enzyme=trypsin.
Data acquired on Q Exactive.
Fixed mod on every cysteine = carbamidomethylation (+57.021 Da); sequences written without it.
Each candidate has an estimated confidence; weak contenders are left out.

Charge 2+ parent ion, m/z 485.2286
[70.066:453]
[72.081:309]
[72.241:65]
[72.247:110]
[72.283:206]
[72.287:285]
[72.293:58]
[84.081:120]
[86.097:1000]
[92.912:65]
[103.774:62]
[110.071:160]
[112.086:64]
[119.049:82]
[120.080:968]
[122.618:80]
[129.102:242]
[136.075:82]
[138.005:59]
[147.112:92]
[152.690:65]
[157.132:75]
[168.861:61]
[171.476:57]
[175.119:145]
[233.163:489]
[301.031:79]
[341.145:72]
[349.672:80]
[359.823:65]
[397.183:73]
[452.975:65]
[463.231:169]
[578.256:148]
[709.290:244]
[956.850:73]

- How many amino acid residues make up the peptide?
  Residue count: 8.

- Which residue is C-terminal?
  Residue: lysine (K).

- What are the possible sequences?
  FLMDGCVK, 99%

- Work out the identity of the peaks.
  72.081 → Imm-V
84.081 → Imm-K-NH3
86.097 → Imm-L/I
120.080 → Imm-F
129.102 → y1-H2O
147.112 → y1
233.163 → a2
463.231 → y4
578.256 → y5
709.290 → y6

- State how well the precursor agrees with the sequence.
  Calc. m/z 485.2303, error -3.4 ppm.